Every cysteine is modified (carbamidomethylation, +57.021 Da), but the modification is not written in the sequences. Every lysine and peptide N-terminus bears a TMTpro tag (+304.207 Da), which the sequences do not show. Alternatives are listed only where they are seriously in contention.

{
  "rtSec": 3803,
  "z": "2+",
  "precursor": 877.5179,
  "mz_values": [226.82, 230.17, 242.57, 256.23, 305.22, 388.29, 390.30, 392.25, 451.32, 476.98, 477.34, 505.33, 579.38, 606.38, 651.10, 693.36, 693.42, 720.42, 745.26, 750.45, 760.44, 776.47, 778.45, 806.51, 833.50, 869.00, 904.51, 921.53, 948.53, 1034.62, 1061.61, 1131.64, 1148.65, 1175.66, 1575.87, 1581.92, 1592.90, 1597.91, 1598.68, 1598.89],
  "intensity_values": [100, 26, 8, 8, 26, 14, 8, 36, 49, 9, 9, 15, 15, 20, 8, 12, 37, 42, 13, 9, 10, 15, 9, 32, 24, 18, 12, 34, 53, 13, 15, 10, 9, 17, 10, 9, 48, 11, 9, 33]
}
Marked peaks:
ion	m/z
y1	451.32
y2	579.38
y3	693.42
y4	806.51
y5	921.53
y6	1034.62
y7	1148.65
b1	392.25
b2	505.33
b3	606.38
b4	720.42
b5	833.50
b6	948.53
b7	1061.61
b8	1175.66
y5-NH3	904.51
y7-NH3	1131.64
a2	477.34
precursor-NH3 2+	869.00
tag ion	305.22
Peptide call: SITNIDLNQK, 0.99
Monoisotopic mass: 1753.0231 Da
Precursor mass error: -1.1 ppm
Explained intensity: 57%
Bond coverage: 9 of 9
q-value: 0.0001
Measured neutral mass: 1753.021 Da

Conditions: Digestion was done with trypsin. Acquired on Orbitrap Fusion Lumos.